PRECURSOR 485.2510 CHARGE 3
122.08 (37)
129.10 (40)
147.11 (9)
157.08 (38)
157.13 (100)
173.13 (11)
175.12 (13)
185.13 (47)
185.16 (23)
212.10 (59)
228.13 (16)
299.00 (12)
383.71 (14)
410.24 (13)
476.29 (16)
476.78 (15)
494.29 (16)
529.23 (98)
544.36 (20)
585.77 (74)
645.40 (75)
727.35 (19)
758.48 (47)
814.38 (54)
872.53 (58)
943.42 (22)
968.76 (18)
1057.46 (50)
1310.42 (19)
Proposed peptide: ALVINESSHANNGK
Certainty: 0.99
Close rivals: nothing close
Mods: none
Chemical formula: C60H100N20O22
Calculated monoisotopic mass: 1452.7321 Da
Error: -0.6 ppm
Explained intensity: 53%
Organism: Spironucleus salmonicida
Precursor neutral mass: 1452.731 Da
Residues the ladder does not order: A1-L2, S8-G13
Peaks accounted for: 129.10 is y1-H2O, 147.11 is y1, 157.13 is a2, 185.13 is b2, 228.13 is int. IN, 494.29 is b5-NH3, 529.23 is y10(2+), 585.77 is y11(2+), 727.35 is y7, 814.38 is y8, 943.42 is y9, 1057.46 is y10
Probably co-isolated: PNLTLQKR/2 at m/z 485.30, with 175.12 is y1, 212.10 is b2, 544.36 is y4, 645.40 is y5, 758.48 is y6, 872.53 is y7

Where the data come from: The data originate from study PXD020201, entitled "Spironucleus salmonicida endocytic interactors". Material from Spironucleus salmonicida was analysed. Sample details: extract: native anti-HA co-immunoprecipitation eluate. The protein sample was treated with trypsin for digestion. The instrument used was Orbitrap Fusion Lumos.